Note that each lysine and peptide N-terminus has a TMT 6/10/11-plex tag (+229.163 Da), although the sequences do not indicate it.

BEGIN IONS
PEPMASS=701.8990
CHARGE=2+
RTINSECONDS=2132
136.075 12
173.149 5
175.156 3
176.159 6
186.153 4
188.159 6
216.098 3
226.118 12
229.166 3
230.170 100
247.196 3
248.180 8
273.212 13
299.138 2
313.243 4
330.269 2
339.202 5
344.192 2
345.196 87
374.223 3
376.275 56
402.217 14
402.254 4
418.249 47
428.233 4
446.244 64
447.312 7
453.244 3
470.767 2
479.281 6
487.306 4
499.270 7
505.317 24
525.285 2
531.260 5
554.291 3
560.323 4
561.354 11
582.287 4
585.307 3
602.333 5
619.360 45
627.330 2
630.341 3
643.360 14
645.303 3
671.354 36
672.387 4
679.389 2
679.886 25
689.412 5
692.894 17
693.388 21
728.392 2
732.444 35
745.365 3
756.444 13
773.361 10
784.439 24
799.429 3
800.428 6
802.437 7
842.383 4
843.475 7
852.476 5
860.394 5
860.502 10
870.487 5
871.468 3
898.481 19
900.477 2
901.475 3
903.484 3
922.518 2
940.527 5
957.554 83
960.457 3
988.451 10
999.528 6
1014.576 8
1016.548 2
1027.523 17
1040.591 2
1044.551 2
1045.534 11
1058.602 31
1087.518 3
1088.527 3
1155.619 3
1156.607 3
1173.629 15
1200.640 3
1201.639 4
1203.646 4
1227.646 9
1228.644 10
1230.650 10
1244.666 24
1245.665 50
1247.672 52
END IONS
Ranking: {"DTPQLNEK": "99%"}
Elemental formula: C55[13C]8H105N13[15N]2O20
Theoretical neutral mass: 1401.7869 Da
Precursor error: -2.5 ppm
Protein: QKR58E-1 (qkr58E-1, O44435)
Protein positions: 50-57
Taxon: Drosophila melanogaster
Observed mass: 1401.783 Da
Residues the ladder does not order: none
Assigned peaks: 226.118 = int. PQ, 230.170 = whole tag, 339.202 = int. PQL, 345.196 = b1, 376.275 = y1, 418.249 = a2, 428.233 = b2-H2O, 446.244 = b2, 453.244 = int. PQLN, 470.767 = y6-NH3^2, 479.281 = y6^2, 487.306 = y2-H2O, 505.317 = y2, 525.285 = b3-H2O, 582.287 = int. PQLNE, 602.333 = y3-NH3, 619.360 = y3, 643.360 = a4, 671.354 = b4, 692.894 = parent-H2O^2, 693.388 = parent-NH3^2, 732.444 = y4, 756.444 = a5, 784.439 = b5, 843.475 = y5-NH3, 860.502 = y5, 870.487 = a6, 898.481 = b6, 940.527 = y6-NH3, 957.554 = y6, 999.528 = a7, 1027.523 = b7, 1040.591 = y7-H2O, 1058.602 = y7

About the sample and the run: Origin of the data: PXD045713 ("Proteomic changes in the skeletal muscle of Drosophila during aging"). Derived from Drosophila melanogaster. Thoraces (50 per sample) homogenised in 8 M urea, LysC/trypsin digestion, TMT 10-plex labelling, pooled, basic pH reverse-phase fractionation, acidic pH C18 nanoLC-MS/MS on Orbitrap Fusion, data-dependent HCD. The protein sample was treated with trypsin for digestion. The peptide ions were fragmented by HCD; the mass spectrometer was Orbitrap Fusion.